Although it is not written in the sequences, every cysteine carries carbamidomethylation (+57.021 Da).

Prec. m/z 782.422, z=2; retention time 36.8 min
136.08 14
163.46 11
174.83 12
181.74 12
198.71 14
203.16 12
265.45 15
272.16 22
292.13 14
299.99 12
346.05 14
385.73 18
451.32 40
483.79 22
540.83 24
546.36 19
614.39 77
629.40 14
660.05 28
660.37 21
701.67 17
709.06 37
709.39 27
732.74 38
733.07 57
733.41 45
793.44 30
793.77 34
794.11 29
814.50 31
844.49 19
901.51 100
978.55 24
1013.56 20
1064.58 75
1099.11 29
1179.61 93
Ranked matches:
#1 GLTLDYGGSALLVQ[Deamidated]R - 85%
PTMs: deamidation on Q14
Chemical formula: C69H114N18O23
Calculated monoisotopic mass: 1562.8304 Da
Backbone bonds with an ion: 6 of 14
From protein: 1,4-dihydroxy-2-naphthoyl-CoA synthase (menB2, A0A0D8FPT0)
Residues: 134-148
Residues whose order the peaks leave open: G1-T3, G8-A10, L11-R15
Fragment annotation: imm Y (136.08), b3 (272.16), y7-NH3(2+) (385.73), y5 (629.40), y8 (844.49), y9 (901.51), y10 (1064.58), y11 (1179.61)

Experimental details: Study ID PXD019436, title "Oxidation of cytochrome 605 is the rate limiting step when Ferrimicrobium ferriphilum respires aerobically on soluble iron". The sample derives from Ferrimicrobium acidiphilum DSM 19497. Conditions of this sample: strain: DSM 19497; material: cells. For digestion, trypsin was used. Instrument = Orbitrap Fusion; fragmentation = HCD.